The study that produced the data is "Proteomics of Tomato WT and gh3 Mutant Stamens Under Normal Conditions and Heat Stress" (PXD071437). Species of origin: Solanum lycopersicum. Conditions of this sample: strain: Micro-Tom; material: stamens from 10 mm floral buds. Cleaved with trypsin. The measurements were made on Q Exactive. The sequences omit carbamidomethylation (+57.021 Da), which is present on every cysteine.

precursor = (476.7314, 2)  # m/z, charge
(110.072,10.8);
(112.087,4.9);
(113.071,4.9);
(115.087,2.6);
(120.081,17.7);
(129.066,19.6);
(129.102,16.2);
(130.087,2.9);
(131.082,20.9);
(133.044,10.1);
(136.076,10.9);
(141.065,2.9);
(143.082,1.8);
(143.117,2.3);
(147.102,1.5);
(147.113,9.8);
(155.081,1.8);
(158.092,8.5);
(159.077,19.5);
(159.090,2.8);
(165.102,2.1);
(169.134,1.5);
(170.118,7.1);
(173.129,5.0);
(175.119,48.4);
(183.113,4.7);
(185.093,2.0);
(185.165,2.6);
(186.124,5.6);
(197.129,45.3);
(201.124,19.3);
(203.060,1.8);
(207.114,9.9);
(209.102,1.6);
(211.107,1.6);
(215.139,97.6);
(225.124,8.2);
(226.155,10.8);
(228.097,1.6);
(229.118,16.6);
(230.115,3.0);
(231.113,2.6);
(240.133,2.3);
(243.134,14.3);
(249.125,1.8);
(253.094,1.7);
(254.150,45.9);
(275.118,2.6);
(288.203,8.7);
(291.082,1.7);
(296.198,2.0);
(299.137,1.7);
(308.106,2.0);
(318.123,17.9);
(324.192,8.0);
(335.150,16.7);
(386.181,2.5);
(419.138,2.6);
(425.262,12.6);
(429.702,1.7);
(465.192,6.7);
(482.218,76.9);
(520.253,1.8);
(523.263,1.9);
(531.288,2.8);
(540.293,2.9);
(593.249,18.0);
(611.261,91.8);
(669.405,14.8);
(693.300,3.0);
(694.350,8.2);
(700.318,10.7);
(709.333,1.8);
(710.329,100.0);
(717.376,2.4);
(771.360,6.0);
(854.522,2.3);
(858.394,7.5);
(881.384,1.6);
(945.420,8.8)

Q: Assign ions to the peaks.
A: 175.119 [y1+] | 335.150 [y2+] | 482.218 [y3+] | 611.261 [y4+] | 710.329 [y5+] | 243.134 [b2+] | 158.092 [y1-NH3+] | 318.123 [y2-NH3+] | 465.192 [y3-NH3+] | 593.249 [y4-H2O+] | 693.300 [y5-NH3+] | 225.124 [b2-H2O+] | 324.192 [b3-H2O+] | 215.139 [a2+] | 201.124 [VE-CO internal] | 211.107 [VE-H2O internal] | 229.118 [VE internal] | 308.106 [FC internal] | 112.087 [Imm-R-NH3] | 120.081 [Imm-F] | 133.044 [Imm-C(cam)]

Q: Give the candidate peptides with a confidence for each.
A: EIVEFCR, probability 0.99